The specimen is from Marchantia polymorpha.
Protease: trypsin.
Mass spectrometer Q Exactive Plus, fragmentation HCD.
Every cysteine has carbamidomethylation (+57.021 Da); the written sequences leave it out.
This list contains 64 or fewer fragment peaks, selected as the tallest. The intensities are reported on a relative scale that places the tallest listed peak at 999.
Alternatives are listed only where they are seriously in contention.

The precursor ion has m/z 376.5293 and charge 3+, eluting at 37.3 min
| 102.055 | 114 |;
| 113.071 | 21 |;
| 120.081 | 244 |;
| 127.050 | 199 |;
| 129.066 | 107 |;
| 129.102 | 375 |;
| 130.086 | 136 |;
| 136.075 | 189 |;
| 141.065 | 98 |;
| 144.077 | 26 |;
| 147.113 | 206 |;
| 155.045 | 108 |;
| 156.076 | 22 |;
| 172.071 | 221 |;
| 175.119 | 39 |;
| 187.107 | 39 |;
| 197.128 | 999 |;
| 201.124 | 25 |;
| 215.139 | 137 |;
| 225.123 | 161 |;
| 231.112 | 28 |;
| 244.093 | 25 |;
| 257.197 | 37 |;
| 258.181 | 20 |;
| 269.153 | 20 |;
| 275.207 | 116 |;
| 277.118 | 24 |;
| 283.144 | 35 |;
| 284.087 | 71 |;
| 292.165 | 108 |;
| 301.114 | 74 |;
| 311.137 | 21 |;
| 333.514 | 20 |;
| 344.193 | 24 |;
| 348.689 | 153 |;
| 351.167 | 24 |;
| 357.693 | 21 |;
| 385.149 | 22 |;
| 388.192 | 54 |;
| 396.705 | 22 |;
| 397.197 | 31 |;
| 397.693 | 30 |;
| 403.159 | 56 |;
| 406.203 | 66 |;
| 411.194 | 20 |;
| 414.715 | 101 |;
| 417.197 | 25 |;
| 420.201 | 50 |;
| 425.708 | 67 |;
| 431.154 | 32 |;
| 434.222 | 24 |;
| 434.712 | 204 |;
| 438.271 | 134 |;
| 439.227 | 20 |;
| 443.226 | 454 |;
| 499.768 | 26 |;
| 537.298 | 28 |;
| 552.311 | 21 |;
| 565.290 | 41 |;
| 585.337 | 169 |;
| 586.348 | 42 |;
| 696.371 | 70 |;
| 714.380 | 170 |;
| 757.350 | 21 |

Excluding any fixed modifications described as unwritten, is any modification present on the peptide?
None to report.

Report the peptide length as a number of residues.
The peptide has 9 residues.

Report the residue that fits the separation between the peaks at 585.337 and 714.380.
The residue mass of glutamate (E) is 129.043, which matches the gap of 129.043.

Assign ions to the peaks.
y1 at 147.113, y2 at 275.207, y3 at 438.271, y4 at 585.337, y5 at 714.380, y5++ at 357.693, y6++ at 414.715, y7++ at 443.226, y8++ at 499.768, y8+++ at 333.514, y1-H2O at 129.102, y1-NH3 at 130.086, y2-H2O at 257.197, y2-NH3 at 258.181, y5-H2O at 696.371, y5-H2O++ at 348.689, y6-NH3++ at 406.203, y7-H2O++ at 434.222, y7-NH3++ at 434.712, b2-H2O at 225.123, a1 at 102.055, a2 at 215.139, GN-CO internal at 144.077, GN internal at 172.071, NE internal at 244.093, EF internal at 277.118, FY-CO internal at 283.144, YK internal at 292.165, GNE internal at 301.114, FY internal at 311.137, imm F at 120.081, imm Y at 136.075

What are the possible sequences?
1) ELGNEFYKK: very strong